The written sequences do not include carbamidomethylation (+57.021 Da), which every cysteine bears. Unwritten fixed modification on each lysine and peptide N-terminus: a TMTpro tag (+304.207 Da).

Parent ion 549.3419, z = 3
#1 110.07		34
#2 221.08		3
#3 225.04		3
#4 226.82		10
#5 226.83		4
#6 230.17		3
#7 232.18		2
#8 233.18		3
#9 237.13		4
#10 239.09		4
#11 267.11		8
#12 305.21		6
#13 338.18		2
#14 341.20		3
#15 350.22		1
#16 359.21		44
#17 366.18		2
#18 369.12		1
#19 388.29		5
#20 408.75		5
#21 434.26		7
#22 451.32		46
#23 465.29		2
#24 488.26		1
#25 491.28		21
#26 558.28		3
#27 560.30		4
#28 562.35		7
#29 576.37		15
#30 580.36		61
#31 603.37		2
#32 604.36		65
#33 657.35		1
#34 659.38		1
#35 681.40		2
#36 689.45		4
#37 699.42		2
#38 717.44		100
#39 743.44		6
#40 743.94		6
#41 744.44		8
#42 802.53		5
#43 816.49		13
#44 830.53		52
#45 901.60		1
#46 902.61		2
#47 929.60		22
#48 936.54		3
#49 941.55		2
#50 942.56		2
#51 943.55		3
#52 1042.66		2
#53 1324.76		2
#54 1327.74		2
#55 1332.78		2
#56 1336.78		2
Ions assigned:
451.32	y1 +K
580.36	y2 +E
359.21	y3++ +H
816.49	y4 +V
408.75	y4++
465.29	y5++ +L
1042.66	y6 +L
434.26	b1 +E
491.28	b2 +G
604.36	b3 +I
717.44	b4 +L
830.53	b5 +L
929.60	b6 +V
562.35	y2-H2O
699.42	y3-H2O
576.37	a3
689.45	a4
802.53	a5
901.60	a6
237.13	internal VH
267.11	internal HE
350.22	internal LVH
366.18	internal VHE
110.07	immonium H
305.21	cleaved tag
902.61	a6 iso1
Likeliest peptide: EGILLVHEK [99%]
Chemical formula: C63[13C]14H130N14[15N]4O20; Intensity explained: 85%; Cleavages seen: 8 of 8; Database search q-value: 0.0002; Precursor neutral mass: 1645.004 Da; Order taken from the database: none

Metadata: organism=Bdellovibrio bacteriovorus HD100. Conditions of this sample: strain: HD100 and K-12 MG1655; material: cell pellet; genotype: wild type; medium: Ca/HEPES buffer. Proteolytic enzyme: trypsin. Instrument | Orbitrap Fusion Lumos.